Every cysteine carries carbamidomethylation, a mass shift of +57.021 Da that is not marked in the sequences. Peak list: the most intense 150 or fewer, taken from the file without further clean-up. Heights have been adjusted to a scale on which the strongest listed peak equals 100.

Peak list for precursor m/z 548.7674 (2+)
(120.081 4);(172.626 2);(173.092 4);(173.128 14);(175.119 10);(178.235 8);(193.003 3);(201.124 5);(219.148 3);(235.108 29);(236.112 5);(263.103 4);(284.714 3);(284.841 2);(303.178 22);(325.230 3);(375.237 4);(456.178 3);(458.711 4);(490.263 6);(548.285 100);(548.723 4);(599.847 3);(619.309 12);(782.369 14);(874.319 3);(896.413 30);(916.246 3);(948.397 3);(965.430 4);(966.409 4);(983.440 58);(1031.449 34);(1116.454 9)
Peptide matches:
1. ISNYEDTVR - near certain
Mods: none
Molecular formula: C46H73N13O18
Precursor mass error: +0.5 ppm
Matched intensity: 38%
Observed mass: 1095.520 Da
Labelled peaks:
ion	m/z
y1	175.12
y3	375.24
y4	490.26
y5	619.31
y6	782.37
y7	896.41
y8	983.44
b2	201.12
y8-H2O	965.43
y8-NH3	966.41
a2	173.13

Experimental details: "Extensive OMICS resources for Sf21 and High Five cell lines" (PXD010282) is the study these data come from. Species listed for the study: Spodoptera frugiperda and Trichoplusia ni. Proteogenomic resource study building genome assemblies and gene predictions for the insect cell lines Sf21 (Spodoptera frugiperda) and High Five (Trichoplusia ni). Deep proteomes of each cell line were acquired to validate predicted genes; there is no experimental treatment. Sample details: strain: High Five; material: cells; extract: tryptic peptides, high pH reversed-phase prefractionated; method: MaxQuant Andromeda peak list, HCD FTMS. The protease here was trypsin. Multiply charged fragments may be listed at their singly charged m/z, since the data were charge-deconvoluted.